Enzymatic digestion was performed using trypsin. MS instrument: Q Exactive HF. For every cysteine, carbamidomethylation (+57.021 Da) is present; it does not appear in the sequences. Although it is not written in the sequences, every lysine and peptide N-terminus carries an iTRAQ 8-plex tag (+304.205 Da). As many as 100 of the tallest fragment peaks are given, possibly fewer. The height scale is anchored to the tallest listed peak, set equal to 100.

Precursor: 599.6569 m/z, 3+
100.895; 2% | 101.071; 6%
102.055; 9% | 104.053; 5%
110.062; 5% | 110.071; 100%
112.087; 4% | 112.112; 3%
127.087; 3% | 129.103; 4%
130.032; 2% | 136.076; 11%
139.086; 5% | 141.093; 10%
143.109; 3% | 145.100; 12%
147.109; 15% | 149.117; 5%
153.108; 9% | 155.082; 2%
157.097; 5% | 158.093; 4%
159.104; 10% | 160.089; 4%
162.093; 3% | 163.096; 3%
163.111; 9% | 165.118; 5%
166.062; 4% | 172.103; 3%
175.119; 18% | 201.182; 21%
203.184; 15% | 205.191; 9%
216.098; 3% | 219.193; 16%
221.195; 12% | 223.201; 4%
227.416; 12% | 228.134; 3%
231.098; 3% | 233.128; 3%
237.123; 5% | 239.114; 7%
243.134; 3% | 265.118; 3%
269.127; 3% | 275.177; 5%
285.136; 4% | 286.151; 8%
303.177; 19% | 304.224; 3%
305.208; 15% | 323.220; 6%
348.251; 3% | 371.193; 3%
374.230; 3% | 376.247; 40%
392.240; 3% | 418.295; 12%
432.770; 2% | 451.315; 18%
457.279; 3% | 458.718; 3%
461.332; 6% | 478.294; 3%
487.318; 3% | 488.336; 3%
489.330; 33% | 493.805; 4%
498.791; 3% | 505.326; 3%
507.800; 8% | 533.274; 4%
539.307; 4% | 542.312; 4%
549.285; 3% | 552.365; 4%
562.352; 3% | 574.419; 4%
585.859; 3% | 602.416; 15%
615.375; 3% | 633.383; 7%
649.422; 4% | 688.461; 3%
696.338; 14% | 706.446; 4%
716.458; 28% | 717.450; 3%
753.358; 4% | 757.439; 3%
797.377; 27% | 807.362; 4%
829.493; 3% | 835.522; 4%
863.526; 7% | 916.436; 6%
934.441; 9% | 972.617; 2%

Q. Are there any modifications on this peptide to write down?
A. Negative.

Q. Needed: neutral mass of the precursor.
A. Taking the proton mass 1.00728 off the m/z and then multiplying by 3 gives 1795.949 Da.

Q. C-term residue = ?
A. R, arginine.

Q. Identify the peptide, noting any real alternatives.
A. ALLNFHTYTEQR - confident

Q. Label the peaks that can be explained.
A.
110.071  imm. H
376.247  b1
489.330  b2
716.458  b4
797.377  y6
303.177  y2
175.119  y1
602.416  b3
696.338  y5
136.076  imm. Y
934.441  y7
102.055  imm. E
286.151  y2-NH3
863.526  b5
239.114  internal-HT
101.071  imm. Q
916.436  y7-H2O
461.332  a2
237.123  internal-TY-CO
158.093  y1-NH3
574.419  a3
112.087  imm. R-NH3
533.274  y4
542.312  b7-H2O²⁺
285.136  internal-FH
228.134  internal-LN
348.251  a1
231.098  internal-TE
458.718  y7-H2O²⁺
688.461  a4
265.118  internal-TY